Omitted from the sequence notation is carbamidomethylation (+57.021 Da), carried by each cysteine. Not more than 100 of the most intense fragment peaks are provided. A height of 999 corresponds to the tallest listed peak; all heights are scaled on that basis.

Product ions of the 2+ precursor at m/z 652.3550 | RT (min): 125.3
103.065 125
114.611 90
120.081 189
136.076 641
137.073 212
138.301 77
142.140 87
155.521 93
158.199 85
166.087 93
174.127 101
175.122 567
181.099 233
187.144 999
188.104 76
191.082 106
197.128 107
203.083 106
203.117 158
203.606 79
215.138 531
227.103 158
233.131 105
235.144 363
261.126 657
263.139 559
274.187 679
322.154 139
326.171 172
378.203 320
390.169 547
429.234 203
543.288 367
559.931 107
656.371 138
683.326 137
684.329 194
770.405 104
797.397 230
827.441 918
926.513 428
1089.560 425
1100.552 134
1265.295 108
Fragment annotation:
ion	m/z
imm. Y	136.076
y1	175.122
a2	187.144
b2-H2O	197.128
b2	215.138
internal YV-CO	235.144
internal YV	263.139
y2	274.187
b3	378.203
y5	543.288
y6	656.371
y7	770.405
y8	827.441
y9	926.513
y10	1089.560
Call: TIYVGNLPGDVR (0.99)
Elemental formula: C58H94N16O18 | Calculated monoisotopic mass: 1302.6932 Da | Error: +1.7 ppm | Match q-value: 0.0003 | Precursor neutral mass: 1302.695 Da

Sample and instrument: The sample is from Physcomitrium patens. The digesting enzyme was trypsin. The mass spectrometer used was Q Exactive, with HCD as the fragmentation method.